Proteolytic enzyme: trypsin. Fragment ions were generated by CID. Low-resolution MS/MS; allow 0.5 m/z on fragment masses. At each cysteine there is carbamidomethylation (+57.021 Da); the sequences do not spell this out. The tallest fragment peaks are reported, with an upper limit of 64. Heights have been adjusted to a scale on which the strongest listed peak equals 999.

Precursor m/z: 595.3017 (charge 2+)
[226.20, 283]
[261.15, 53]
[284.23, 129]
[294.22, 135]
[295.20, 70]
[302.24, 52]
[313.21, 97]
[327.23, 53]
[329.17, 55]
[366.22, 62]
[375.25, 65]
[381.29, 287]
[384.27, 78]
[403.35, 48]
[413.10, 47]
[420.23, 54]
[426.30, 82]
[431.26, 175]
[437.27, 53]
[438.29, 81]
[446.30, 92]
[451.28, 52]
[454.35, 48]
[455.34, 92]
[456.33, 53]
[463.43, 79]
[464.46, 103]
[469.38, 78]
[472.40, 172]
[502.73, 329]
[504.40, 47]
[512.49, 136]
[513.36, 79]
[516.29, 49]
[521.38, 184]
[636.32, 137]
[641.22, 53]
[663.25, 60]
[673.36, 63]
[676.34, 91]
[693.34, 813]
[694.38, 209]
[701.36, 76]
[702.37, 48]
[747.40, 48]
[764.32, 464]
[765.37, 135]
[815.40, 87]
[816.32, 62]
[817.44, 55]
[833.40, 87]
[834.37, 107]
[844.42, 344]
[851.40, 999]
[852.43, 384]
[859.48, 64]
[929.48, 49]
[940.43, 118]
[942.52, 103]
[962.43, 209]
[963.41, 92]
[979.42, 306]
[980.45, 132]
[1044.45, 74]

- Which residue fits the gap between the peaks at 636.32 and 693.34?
  The observed gap, 57.02, agrees with the residue mass of glycine (G), 57.02.

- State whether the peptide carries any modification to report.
  Nope.

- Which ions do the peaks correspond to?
  261.15: y2
375.25: y3
426.30: b4
636.32: y5
673.36: a7
676.34: y6-NH3
693.34: y6
694.38: y6 M+1
701.36: b7
747.40: y7-NH3
764.32: y7
765.37: y7 M+1
815.40: b8
833.40: y8-H2O
834.37: y8-NH3
851.40: y8
852.43: y8 M+1
929.48: b9
962.43: y9-NH3
963.41: y9-NH3 M+1
979.42: y9
980.45: y9 M+1

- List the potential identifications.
  LPQSAGFNNNK, 99%

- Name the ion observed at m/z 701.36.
  It is b7 at m/z 701.36: the first 7 residues (LPQSAGF), charge 1+.

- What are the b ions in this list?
  b4, b7, b8 and b9.